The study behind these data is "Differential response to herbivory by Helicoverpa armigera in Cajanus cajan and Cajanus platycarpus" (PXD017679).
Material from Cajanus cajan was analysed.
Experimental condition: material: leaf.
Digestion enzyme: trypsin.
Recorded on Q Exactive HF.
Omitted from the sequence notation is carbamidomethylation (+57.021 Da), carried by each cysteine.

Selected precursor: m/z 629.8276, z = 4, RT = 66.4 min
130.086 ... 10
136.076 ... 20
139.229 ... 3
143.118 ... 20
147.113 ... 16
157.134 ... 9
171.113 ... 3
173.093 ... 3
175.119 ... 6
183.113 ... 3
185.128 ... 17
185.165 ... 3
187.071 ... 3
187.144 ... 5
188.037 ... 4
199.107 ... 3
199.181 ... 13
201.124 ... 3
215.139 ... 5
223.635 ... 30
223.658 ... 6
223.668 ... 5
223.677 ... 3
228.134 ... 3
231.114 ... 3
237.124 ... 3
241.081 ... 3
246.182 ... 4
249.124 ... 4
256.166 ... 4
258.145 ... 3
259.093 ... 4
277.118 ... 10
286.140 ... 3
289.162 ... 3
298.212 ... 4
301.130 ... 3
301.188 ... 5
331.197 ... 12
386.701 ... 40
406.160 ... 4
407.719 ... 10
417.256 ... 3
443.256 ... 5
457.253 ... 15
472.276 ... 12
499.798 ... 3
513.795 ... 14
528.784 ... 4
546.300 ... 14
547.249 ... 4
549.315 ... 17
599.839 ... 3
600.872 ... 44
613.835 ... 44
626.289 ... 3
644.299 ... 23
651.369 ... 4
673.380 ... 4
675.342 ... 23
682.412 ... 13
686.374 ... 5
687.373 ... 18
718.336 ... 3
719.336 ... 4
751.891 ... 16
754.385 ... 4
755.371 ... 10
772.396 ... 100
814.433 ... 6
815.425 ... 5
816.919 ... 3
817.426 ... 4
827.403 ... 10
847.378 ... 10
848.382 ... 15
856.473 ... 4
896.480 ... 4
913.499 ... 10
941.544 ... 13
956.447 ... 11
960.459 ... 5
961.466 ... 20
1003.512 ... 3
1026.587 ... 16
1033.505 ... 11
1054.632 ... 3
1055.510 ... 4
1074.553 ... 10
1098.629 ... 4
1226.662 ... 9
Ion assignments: y1 147.11, y3 417.26, y4 546.30, y5 675.34, y6 772.40, y6²⁺ 386.70, b2 171.11, b5 549.32, b6 686.37, b7 814.43, b7²⁺ 407.72, b8 913.50, b8²⁺ 457.25, b9 1026.59, b9²⁺ 513.80, b11 1226.66, b11²⁺ 613.84, b12²⁺ 687.37, b13²⁺ 751.89, y1-NH3 130.09, y6-H2O 754.39, y6-NH3 755.37, b8-NH3 896.48, a2 143.12, internal QV 228.13, internal EE-H2O 241.08, internal EF-CO 249.12, internal EE 259.09, internal EF 277.12, internal EFE 406.16, internal PEENR 626.29
Ranked matches: {"GILQHHQVIAEFEEIPEENRK": "99%"}
Molecular formula: C111H174N32O35
Species: Cajanus cajan
Further peaks fit a co-eluting peptide: ALILEEERVDA/2 at m/z 629.34, with b2 185.13, b3 298.21, y6 718.34, y7 847.38, y8 960.46